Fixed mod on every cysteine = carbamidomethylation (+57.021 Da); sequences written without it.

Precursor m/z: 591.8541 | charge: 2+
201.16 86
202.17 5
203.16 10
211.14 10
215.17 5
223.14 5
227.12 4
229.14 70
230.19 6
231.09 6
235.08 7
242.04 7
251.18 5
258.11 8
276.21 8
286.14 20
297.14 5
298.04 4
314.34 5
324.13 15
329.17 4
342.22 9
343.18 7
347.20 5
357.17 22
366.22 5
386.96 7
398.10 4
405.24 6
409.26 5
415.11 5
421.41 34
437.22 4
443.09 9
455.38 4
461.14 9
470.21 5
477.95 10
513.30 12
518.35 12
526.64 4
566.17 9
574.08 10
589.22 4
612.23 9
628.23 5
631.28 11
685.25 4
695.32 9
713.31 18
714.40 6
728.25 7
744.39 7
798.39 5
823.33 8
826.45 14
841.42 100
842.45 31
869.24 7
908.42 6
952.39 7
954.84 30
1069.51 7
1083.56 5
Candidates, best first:
* DIIPLLLEEK	near certain
Modified residues: none
Theoretical neutral mass: 1181.6907 Da
Explained intensity: 57%
Bonds covered: 7 of 9
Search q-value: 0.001
Source protein: Glucose-1-phosphate adenylyltransferase (glgC, P39122)
Position in protein: 221-230
Order not fixed by the main ion series: D1-I2, E9-K10
Peak annotations:
a2+ 201.16
b2-H2O+ 211.14
b2+ 229.14
y2-H2O+ 258.11
y2+ 276.21
a3+ 314.34
b3-H2O+ 324.13
b3+ 342.22
y3+ 405.24
y7++ or b4-H2O+ 421.41
y8++ 477.95
y4+ 518.35
y5+ 631.28
y6+ 744.39
y7+ 841.42
y7+ isotope 842.45
y8+ 954.84

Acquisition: The sample under study is from Bacillus subtilis subsp. subtilis NCIB 3610 = ATCC 6051 = DSM 10. Sample conditions: strain: NCIB 3610; material: pellicle biofilm cells; time: 28 h. Proteolytic enzyme: trypsin. The spectra were recorded with HCD fragmentation. The fragment scans are low resolution (about ±0.5 m/z).